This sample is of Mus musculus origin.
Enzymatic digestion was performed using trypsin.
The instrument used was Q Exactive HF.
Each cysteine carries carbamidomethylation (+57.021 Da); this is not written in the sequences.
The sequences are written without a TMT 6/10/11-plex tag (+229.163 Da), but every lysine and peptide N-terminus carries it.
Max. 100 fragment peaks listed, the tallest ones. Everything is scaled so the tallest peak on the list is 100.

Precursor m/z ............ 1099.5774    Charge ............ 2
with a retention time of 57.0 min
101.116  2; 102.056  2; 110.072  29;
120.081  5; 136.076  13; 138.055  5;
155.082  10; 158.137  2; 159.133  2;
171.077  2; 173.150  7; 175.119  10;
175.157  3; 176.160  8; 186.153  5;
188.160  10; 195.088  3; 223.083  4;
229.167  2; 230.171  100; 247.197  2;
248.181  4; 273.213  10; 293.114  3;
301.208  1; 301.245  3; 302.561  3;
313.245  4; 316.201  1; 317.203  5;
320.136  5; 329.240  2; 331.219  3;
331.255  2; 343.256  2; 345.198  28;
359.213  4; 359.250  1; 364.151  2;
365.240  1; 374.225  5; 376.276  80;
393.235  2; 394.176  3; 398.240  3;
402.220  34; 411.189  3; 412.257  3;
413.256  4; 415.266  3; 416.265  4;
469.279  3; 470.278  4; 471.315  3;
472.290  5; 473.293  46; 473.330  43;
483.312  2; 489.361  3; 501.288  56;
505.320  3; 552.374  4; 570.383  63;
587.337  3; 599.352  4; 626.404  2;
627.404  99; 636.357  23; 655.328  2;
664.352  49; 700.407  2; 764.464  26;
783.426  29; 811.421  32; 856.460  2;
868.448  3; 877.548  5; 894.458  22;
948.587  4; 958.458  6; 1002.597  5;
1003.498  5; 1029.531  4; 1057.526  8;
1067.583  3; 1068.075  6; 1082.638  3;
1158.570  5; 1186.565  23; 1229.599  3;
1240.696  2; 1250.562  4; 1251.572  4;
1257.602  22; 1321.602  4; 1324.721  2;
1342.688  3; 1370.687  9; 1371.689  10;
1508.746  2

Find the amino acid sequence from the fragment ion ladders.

Precursor: m/z 1099.5774; charge: 2+; neutral mass: 2197.140 Da.

From a start of water plus a proton (19.018), the y ions read from the C-terminal end:
y1 376.276: +357.258 = K(+229.16)
y2 473.330: +97.054 = P
y3 570.383: +97.053 = P
y4 627.404: +57.021 = G
y5 764.464: +137.060 = H
y6 877.548: +113.084 = L/I
y7 948.587: +71.039 = A
y9 1240.696: +292.109 = a gap, perhaps E + Y
Going from the last y ion to the whole peptide (MH+): 957.45 = an unassigned stretch

With a proton (1.007) as the starting point, the b ladder from the N-terminus reads:
b1 345.198: +344.191 = D with the terminal +229.16
b2 402.220: +57.022 = G
b3 501.288: +99.068 = V
b4 664.352: +163.064 = Y
b5 811.421: +147.069 = F
b6 958.458: +147.037 = M(+15.99)
b8 1250.562: +292.104 = a gap, perhaps E + Y
b9 1321.602: +71.040 = A

These steps get as far as DGVYFM[+15.9949]<292.104>ALHGPPK, leaving the gaps open. L is written for L/I.

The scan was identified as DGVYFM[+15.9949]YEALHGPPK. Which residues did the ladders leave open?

292.104: YE, 292.106 by calculation
The whole peptide comes to 2197.128 Da, against 2197.140 measured.

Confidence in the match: very high, 99%
Annotated peaks: cleaved tag 230.171; y4 627.404; y1 376.276; y3 570.383; b3 501.288; b4 664.352; a3 473.293; y2 473.330; b2 402.220; b5 811.421; imm(H) 110.072; a5 783.426; b1 345.198; y5 764.464; a4 636.357; b8-CH4SO 1186.565; b6-CH4SO 894.458; b9-CH4SO 1257.602; imm(Y) 136.076; internal GP 155.082; b10-CH4SO isotope 1371.689; b10-CH4SO 1370.687; b7-CH4SO 1057.526; b6 958.458; a2 374.225; imm(F) 120.081; y6 877.548; a1 317.203; y7 948.587; b8 isotope 1251.572; b8 1250.562; y3-H2O 552.374; b9 1321.602; internal HG 195.088; internal YE 293.114; internal YEA 364.151; y9 1240.696; imm(E) 102.056; y1-NH3 359.250